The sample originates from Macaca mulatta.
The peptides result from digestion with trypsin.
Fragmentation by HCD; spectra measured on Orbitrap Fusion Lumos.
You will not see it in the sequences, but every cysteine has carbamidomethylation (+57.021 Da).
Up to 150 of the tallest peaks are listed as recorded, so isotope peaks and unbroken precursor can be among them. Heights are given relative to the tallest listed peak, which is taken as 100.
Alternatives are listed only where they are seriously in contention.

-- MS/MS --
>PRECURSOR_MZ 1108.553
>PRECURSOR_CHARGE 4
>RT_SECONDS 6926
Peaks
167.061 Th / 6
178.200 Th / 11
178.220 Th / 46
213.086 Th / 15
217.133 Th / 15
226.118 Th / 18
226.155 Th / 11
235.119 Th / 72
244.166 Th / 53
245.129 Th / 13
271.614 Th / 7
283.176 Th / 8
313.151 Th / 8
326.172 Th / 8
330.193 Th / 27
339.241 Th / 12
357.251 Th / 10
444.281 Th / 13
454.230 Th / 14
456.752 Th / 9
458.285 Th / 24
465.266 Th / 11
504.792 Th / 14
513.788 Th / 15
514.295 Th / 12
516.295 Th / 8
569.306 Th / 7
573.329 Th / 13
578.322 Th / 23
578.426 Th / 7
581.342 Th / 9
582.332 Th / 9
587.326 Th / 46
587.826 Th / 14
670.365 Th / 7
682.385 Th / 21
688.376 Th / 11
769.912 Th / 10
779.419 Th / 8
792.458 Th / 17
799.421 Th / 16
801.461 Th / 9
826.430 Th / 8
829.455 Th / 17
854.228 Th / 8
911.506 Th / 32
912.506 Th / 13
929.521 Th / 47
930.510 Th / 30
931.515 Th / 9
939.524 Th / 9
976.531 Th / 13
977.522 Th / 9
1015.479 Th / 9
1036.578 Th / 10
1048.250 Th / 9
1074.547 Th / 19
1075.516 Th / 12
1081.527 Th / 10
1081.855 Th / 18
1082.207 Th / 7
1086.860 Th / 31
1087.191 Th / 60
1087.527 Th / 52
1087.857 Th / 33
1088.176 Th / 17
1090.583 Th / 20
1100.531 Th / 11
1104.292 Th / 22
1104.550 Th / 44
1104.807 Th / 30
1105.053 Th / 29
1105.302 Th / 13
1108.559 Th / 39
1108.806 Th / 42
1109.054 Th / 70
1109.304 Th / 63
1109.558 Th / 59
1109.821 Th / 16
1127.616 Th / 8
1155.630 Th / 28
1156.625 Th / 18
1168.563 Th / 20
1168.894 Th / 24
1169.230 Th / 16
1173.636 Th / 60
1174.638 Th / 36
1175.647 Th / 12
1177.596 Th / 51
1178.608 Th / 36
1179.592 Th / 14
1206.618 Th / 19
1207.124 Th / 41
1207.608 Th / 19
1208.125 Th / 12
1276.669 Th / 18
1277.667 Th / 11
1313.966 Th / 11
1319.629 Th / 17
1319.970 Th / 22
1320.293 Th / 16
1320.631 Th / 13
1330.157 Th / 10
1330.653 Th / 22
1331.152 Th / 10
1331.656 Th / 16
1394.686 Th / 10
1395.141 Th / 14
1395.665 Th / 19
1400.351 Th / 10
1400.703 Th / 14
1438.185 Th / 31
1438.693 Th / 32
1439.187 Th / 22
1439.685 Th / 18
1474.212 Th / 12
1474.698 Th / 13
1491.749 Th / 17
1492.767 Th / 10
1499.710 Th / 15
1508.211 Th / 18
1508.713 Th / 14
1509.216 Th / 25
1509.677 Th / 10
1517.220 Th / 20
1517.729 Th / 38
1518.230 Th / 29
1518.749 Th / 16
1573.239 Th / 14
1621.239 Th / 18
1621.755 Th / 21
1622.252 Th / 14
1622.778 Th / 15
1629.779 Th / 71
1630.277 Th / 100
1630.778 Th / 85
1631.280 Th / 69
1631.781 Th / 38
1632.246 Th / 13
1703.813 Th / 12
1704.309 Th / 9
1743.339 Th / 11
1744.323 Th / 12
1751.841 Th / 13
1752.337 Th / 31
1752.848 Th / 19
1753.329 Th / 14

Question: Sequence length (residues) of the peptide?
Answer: A total of 39 residues.

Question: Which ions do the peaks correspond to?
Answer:
int. PD 213.086
int. PF-CO 217.133
int. QP 226.118
y2-H2O 226.155
b2 235.119
y2 244.166
int. PF 245.129
int. PGK 283.176
int. PQS 313.151
int. PDI 326.172
b3-H2O 330.193
y3-H2O 339.241
y3 357.251
y4 444.281
int. PDIQ 454.230
b8-NH3^2+ 456.752
b4-H2O 458.285
b8^2+ 465.266
b9-H2O^2+ 504.792
b9^2+ 513.788
b9^2+ M+1 514.295
b10-H2O^2+ 578.322
y5 581.342
b10^2+ 587.326
b10^2+ M+1 587.826
b6-H2O 670.365
y6 682.385
b6 688.376
b14-H2O^2+ 769.912
b7 801.461
y7 829.455
b8-H2O 911.506
b8-H2O M+1 912.506
b8 929.521
y8 976.531
y29^3+ 1086.860
y29^3+ M+1 1087.191
y29^3+ M+2 1087.527
y29^3+ M+3 1087.857
y9 1090.583
p-NH3^4+ 1104.292
p-NH3^4+ M+1 1104.550
p-NH3^4+ M+2 1104.807
p-NH3^4+ M+3 1105.053
p^4+ 1108.559
p^4+ M+1 1108.806
p^4+ M+2 1109.054
p^4+ M+3 1109.304
b10-H2O 1155.630
b10-H2O M+1 1156.625
b10 1173.636
b10 M+1 1174.638
b10 M+2 1175.647
y10 1177.596
y10 M+1 1178.608
y21^2+ 1206.618
y21^2+ M+1 1207.124
y11 1276.669
y11 M+1 1277.667
y23^2+ 1330.157
y23^2+ M+1 1330.653
y23^2+ M+2 1331.152
y23^2+ M+3 1331.656
y24^2+ 1394.686
y25^2+ 1438.185
y25^2+ M+1 1438.693
y25^2+ M+2 1439.187
y25^2+ M+3 1439.685
y13 1491.749
y27-H2O^2+ 1508.211
y27-H2O^2+ M+1 1508.713
y27-H2O^2+ M+2 1509.216
y27^2+ 1517.220
y27^2+ M+1 1517.729
y27^2+ M+2 1518.230
y29-NH3^2+ 1621.239
y29^2+ 1629.779
y29^2+ M+1 1630.277
y29^2+ M+2 1630.778
y29^2+ M+3 1631.280
y31-NH3^2+ 1743.339
y31^2+ 1751.841
y31^2+ M+1 1752.337
y31^2+ M+2 1752.848

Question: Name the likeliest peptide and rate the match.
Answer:
1. HPLKPDIQPFPQSASESCPGKFKSEFSQVSNFFTHSLPK [0.99]

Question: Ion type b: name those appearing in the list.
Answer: b2, b6, b7, b8, b9 and b10.

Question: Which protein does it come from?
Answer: Histidine-rich glycoprotein (EGK_11809, G7MJ28), residues 482 to 520.